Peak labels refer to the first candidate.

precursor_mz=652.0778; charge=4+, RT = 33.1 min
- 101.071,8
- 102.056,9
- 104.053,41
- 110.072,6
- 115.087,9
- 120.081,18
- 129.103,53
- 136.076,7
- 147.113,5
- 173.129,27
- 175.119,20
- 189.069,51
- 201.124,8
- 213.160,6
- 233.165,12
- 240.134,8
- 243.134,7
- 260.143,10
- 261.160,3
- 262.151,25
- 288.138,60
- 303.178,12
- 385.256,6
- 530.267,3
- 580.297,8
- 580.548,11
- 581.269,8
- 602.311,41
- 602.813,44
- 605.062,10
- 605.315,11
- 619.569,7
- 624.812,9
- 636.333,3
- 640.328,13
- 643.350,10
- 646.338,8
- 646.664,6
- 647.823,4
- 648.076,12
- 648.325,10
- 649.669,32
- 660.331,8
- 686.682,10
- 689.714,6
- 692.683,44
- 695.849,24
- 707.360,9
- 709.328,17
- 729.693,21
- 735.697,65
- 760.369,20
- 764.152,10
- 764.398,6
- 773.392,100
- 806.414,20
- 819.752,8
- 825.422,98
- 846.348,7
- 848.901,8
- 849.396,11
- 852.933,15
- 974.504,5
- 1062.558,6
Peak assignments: 175.119 = y1 | 262.151 = y2 | 849.396 = y7 | 624.812 = y11(2+) | 660.331 = y12(2+) | 695.849 = y13(2+) | 760.369 = y14(2+) | 852.933 = y16(2+) | 649.669 = y19(3+) | 692.683 = y20(3+) | 735.697 = y21(3+) | 773.392 = y22(3+) | 580.297 = y22(4+) | 806.414 = y23(3+) | 605.062 = y23(4+) | 825.422 = y24(3+) | 189.069 = b2 | 288.138 = b3 | 530.267 = b5 | 260.143 = a3 | 647.823 = p-NH3(4+) | 213.160 = internal VL | 243.134 = internal LE | 102.056 = immonium E | 104.053 = immonium M | 580.548 = y22(4+) 13C | 605.315 = y23(4+) 13C
Top candidate: MGVLEEGGKGKEAAGSVRTEEVESR
Estimated confidence: confident, 99%
Runners-up: none close
Calculated mass: 2604.2813 Da | Source protein: G patch domain-containing protein 4 (GPATCH4, Q5T3I0) | Residues: 303-327 | Precursor neutral mass: 2604.282 Da | Stretches of unproven order: G7-K9, G10-K11, G15-R18, T19-E23

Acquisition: Derived from Homo sapiens. Sample details: strain: K562; material: nuclear fraction; extract: total protein; method: nanoLC-MS/MS Q Exactive Plus, data-dependent. Proteolysis: trypsin. Dissociation method: HCD.